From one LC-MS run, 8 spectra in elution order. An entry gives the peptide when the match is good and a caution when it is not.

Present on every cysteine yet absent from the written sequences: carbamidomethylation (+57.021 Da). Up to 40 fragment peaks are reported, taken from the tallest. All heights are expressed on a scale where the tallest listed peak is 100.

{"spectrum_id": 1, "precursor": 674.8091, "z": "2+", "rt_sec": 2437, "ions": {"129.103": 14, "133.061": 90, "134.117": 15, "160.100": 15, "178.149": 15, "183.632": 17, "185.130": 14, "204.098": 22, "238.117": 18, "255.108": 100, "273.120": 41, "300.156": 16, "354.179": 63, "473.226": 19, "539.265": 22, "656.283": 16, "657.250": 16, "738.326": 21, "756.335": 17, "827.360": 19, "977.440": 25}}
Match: NGTVPASWGSSTAN
Reliability: high
Could also be: none
Assignments:
255.108: b3-H2O
133.061: y1
354.179: b4-H2O
273.120: b3
977.440: y10
204.098: y2

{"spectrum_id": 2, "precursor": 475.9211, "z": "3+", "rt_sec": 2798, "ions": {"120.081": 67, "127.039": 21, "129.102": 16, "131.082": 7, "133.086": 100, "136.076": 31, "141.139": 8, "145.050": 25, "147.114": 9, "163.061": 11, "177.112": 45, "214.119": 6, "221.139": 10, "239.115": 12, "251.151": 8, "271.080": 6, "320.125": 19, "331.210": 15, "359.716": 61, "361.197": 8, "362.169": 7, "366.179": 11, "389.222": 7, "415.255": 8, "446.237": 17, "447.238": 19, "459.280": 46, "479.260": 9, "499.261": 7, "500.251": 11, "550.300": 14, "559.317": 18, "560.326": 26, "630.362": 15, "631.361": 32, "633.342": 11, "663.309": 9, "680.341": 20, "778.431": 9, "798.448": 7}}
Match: HLDLAT[-18.0106]IYQNQK
Reliability: high
Could also be: none
Assignments:
136.076: Imm-Y
680.341: y5
446.237: b8-H2O++
129.102: y1-H2O
550.300: b5
633.342: b6
366.179: b3
500.251: y4-NH3
147.114: y1
479.260: b4
663.309: y5-NH3
251.151: b2
389.222: y3

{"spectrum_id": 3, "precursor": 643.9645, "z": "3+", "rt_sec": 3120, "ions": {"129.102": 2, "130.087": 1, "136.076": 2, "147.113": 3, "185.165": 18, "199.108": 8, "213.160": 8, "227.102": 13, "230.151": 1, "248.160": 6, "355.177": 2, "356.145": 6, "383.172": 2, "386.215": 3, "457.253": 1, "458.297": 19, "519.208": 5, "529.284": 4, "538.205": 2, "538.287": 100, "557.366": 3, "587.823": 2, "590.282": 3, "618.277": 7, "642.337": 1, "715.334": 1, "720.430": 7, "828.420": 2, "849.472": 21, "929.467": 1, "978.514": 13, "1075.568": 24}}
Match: ADGTIYMGVDYTNAAPGGR at M+1
Reliability: low
Could also be: none
Assignments:
386.215: y4
136.076: Imm-Y
457.253: y5
642.337: y7

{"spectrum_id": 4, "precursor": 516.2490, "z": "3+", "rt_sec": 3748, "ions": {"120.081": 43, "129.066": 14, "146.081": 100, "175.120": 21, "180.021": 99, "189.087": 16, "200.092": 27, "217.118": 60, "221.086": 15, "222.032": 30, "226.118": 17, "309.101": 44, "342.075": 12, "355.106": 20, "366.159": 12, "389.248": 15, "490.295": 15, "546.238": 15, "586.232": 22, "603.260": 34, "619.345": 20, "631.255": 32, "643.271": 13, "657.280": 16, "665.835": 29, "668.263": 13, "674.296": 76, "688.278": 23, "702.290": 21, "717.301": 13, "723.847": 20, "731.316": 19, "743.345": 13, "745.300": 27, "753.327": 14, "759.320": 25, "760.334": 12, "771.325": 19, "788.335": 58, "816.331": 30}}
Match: TDDQVSLFETTIR with a sodium ion in place of a proton (+21.982 Da); the site is not settled
Reliability: moderate
Could also be: none
Assignments:
120.081: Imm-F
665.835: y11++
175.120: y1
619.345: y5
189.087: a2
389.248: y3
490.295: y4
668.263: b6

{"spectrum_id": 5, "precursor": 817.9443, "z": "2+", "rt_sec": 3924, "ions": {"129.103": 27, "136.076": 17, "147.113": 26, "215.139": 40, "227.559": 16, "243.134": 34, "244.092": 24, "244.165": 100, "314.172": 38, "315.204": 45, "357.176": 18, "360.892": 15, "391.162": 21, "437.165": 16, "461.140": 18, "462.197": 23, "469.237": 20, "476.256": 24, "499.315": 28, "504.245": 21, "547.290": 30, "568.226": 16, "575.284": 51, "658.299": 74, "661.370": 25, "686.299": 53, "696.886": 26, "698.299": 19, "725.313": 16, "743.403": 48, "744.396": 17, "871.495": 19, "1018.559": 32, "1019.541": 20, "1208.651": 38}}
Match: EIALW[+3.9949]FKPEELQK
Reliability: high
Could also be: none
Assignments:
743.403: y6
215.139: a2
1208.651: y9
314.172: b3
243.134: b2
1018.559: y8
129.103: y1-H2O
696.886: y11++
147.113: y1
661.370: y10++
871.495: y7

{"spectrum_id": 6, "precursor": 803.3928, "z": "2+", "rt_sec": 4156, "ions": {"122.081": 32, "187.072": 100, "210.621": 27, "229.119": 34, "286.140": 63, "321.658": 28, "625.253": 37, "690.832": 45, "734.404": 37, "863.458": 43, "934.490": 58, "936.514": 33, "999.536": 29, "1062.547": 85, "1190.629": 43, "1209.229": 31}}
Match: DAVEQGAAELDM[+15.9949]VLK at M+1
Reliability: very high
Could also be: none
Assignments:
187.072: b2
1062.547: y10
286.140: b3
934.490: y8
1190.629: y11
863.458: y7
734.404: y6
229.119: internal-VE

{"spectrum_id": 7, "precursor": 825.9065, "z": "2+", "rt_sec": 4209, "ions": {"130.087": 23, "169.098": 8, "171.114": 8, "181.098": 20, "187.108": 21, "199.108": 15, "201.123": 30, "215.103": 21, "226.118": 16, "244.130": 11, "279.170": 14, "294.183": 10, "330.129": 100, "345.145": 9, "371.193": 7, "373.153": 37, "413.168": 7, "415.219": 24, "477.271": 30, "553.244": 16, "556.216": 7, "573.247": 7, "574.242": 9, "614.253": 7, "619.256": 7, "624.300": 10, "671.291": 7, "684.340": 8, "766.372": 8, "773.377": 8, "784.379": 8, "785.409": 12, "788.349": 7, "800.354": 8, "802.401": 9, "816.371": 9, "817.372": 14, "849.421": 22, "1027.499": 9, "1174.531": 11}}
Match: LSTSLNDAPQM[+15.9949]PTLF
Reliability: high
Could also be: none
Assignments:
373.153: internal-PQM[+15.9949]
201.123: b2
477.271: y4
849.421: y7
279.170: y2
1174.531: b11
624.300: y5
1027.499: b10
802.401: b8
684.340: internal-PQM[+15.9949]PTL
784.379: b8-H2O
371.193: b4-H2O

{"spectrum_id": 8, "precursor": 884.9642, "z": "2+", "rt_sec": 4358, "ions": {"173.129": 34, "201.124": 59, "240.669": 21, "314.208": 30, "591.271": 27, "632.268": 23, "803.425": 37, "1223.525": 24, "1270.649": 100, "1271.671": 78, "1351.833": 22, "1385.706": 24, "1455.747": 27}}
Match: SLIANPAAEVLVEAEDK
Reliability: high
Could also be: none
Assignments:
1270.649: y12
201.124: b2
803.425: y7
173.129: a2
314.208: b3
1455.747: y14
591.271: y5

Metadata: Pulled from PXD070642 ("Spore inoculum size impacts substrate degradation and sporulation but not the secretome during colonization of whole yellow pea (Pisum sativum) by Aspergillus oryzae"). Species listed for the study: Lathyrus oleraceus and Aspergillus oryzae RIB40. Sample conditions: material: aqueous extract of colonized pea; time: 7 days; medium: whole yellow pea (solid-state fermentation). Proteolytic enzyme: trypsin. Measured on Orbitrap Exploris 480.